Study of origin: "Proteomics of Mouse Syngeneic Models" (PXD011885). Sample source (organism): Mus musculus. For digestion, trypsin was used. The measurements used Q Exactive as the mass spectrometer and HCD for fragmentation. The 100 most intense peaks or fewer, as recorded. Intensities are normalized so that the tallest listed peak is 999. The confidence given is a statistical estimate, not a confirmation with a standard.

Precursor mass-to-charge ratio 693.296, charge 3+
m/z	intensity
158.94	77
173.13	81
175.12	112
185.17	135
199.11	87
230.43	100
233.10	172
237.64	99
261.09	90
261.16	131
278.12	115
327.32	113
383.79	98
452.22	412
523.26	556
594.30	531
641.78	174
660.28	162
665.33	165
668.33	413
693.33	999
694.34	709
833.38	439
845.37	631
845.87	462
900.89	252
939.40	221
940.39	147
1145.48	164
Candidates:
1. MEQPFYHDDSYAAAGYGR, 0.99
Molecular formula: C92H124N24O30S
Calculated mass: 2076.8636 Da
Share of listed intensity explained: 49%
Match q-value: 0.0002
Neutral mass: 2076.866 Da
Peak assignments:
175.12 y1
233.10 a2
261.09 b2
452.22 y4
523.26 y5
594.30 y6
641.78 y12^2+
660.28 int(PFYHD)
665.33 y7
845.37 y15^2+
845.87 y15^2+ isotope
900.89 y16-17^2+
1145.48 y11